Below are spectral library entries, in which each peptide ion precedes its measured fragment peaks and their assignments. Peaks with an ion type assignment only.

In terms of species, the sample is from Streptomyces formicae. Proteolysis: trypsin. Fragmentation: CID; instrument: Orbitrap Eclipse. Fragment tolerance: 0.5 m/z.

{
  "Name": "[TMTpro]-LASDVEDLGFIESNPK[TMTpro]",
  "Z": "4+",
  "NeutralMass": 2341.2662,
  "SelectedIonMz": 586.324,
  "mass": [1035.51, 1034.54, 797.45, 791.49, 790.48, 776.89, 749.50, 732.85, 712.43, 692.43, 691.46, 676.34, 662.40, 654.88, 602.82, 598.34, 574.28, 569.87, 565.37, 549.31, 548.36, 517.73, 496.29, 489.39, 451.31, 439.71, 395.80, 274.74],
  "int": [72, 282, 57, 76, 206, 396, 63, 178, 333, 64, 408, 175, 53, 151, 271, 323, 699, 412, 67, 96, 999, 314, 305, 76, 231, 89, 382, 262],
  "label": ["b(7) isotope", "b(7)", "b(12)^2", "b(5) isotope", "b(5)", "y(11)^2", "y(4)", "b(11)^2", "y(10)^2", "b(4) isotope", "b(4)", "b(10)^2", "y(3)", "y(9)^2", "b(9)^2", "y(8)^2", "b(8)^2", "y(7)^2", "b(8)-H2O^2", "y(2) isotope", "y(2)", "b(7)^2", "y(6)^2", "b(2)", "y(1)", "y(5)^2", "b(5)^2", "y(2)^2"]
}
Match probability: 0.99

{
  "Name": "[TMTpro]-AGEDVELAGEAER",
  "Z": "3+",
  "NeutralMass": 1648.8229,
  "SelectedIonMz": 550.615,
  "mass": [905.44, 874.41, 776.43, 745.39, 738.47, 677.39, 633.28, 632.35, 573.77, 561.26, 509.88, 504.24, 500.82, 453.21, 375.23, 373.12],
  "int": [74, 21, 31, 49, 38, 35, 34, 104, 56, 377, 999, 48, 20, 114, 39, 22],
  "label": ["b(6)", "y(8)", "b(5)", "y(7)", "b(12)^2", "b(4)", "y(6) isotope", "y(6)", "b(9)^2", "y(5)", "b(7)^2", "y(4)", "b(7)-H2O^2", "b(6)^2", "y(3)", "y(7)^2"]
}
Match probability: 0.99